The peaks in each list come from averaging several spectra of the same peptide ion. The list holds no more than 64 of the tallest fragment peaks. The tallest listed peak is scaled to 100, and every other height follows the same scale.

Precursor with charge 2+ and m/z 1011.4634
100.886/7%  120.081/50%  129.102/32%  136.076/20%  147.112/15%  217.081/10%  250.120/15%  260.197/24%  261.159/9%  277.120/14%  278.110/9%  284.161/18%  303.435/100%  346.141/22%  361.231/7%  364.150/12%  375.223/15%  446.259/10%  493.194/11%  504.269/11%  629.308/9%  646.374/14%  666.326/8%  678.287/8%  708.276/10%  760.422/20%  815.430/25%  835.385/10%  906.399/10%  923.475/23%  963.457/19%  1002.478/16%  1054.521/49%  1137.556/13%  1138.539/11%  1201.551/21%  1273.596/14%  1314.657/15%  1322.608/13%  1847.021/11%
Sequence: DTFENTLM(+15.99)MYNSLADLK - 95%
Formula: C87H136N20O31S2
Calculated monoisotopic mass: 2020.9122 Da
Intensity explained: 58%
Bond coverage: 13 of 16
Peak assignments:
147.112 → y1
260.197 → y2
375.223 → y3
446.259 → y4
646.374 → y6
760.422 → y7
923.475 → y8
1054.521 → y9
1201.551 → y10
1314.657 → y11
217.081 → b2
364.150 → b3
493.194 → b4
708.276 → b6
129.102 → y1-H2O
1137.556 → y10-CH4SO
346.141 → b3-H2O
250.120 → internal-YN-CO
277.120 → internal-FE
278.110 → internal-YN
120.081 → imm F
136.076 → imm Y

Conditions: In terms of species, the sample is from Escherichia coli. Acquired with HCD fragmentation.